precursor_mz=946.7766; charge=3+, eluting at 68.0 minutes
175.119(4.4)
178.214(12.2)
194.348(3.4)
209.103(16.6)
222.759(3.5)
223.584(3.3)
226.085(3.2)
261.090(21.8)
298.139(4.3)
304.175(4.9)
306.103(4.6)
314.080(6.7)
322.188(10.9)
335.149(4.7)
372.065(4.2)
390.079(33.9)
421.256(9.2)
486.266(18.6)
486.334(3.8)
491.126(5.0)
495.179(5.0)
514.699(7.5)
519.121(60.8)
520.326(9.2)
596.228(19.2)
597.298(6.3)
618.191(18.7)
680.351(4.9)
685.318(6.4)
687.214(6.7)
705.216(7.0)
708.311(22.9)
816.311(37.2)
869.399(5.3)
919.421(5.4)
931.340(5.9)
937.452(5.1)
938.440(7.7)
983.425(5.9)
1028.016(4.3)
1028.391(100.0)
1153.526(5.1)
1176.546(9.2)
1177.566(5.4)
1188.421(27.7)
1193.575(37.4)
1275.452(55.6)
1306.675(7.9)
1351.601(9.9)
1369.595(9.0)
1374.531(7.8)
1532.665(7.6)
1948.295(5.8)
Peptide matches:
* HAIVVC[Carbamidomethyl]QETDDTYIPLNHMDPNQK | confident
Modified residues: carbamidomethylation on C6; Molecular formula: C121H188N34O41S2; Monoisotopic mass: 2837.3113 Da; Precursor mass error: -1.2 ppm; Backbone bonds with an ion: 13 of 23; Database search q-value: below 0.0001
Interpreted peaks: 209.103 [b2] | 304.175 [b3-H2O] | 322.188 [b3] | 421.256 [b4] | 486.266 [y4] | 520.326 [b5] | 597.298 [y10++] | 680.351 [b6] | 685.318 [b12++] | 708.311 [int. PLNHMD] | 869.399 [y7] | 937.452 [b8] | 983.425 [y8] | 1153.526 [b10] | 1176.546 [y10-NH3] | 1193.575 [y10] | 1306.675 [y11] | 1351.601 [b12-H2O] | 1369.595 [b12] | 1532.665 [b13]

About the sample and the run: In terms of species, the sample is from Homo sapiens. Conditions of this sample: material: retinal pigment epithelium, organelle-enriched fraction; clinical group: early AMD (Minnesota Grading System stage 2). The sample was digested using trypsin. The instrument in this experiment was Orbitrap Fusion Lumos.